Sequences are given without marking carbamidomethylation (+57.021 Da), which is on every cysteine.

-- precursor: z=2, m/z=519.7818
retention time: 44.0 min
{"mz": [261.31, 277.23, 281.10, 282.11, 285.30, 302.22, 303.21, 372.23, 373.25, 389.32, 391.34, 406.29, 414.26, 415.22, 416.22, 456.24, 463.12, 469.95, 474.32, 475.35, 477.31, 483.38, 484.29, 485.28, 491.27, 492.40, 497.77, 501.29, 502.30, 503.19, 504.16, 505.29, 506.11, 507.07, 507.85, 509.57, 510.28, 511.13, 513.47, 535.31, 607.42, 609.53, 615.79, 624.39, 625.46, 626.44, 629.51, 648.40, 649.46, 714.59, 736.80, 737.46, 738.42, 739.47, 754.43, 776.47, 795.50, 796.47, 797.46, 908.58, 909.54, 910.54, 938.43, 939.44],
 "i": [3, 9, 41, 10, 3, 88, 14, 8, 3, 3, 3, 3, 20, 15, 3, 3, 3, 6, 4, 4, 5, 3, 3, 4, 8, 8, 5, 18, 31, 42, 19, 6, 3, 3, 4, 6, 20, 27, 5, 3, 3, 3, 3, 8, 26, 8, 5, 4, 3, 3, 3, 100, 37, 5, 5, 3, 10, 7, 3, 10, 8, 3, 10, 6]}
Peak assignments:
302.22	y2 +PW
625.46	y5 +PLL
754.43	y6 +E
285.30	b4
414.26	b5 +E
624.39	b7 +PL
737.46	b8 +L
626.44	y5 isotope
738.42	b8 isotope
Likeliest peptide: GVGAEPLLPW [0.95]
Modifications: none
Elemental formula: C50H75N11O13
Monoisotopic mass: 1037.5546 Da
Precursor mass error: -5.3 ppm
Intensity explained: 40%
Bonds covered: 4 of 9
Source protein: 5'-3' exoribonuclease 2 (XRN2, Q9H0D6)
Precursor neutral mass: 1037.549 Da

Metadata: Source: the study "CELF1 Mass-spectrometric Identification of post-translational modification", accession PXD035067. Sample origin: Homo sapiens. The sample: strain: MCF-10A; material: cells, GFP-CELF1 immunoprecipitate gel band; genotype: overexpression of GFP-tagged wild-type CELF1; extract: trypsin digest. Proteolysis was carried out with trypsin. Fragmentation: CID; instrument: Orbitrap Fusion Lumos. Fragment tolerance: 0.5 m/z.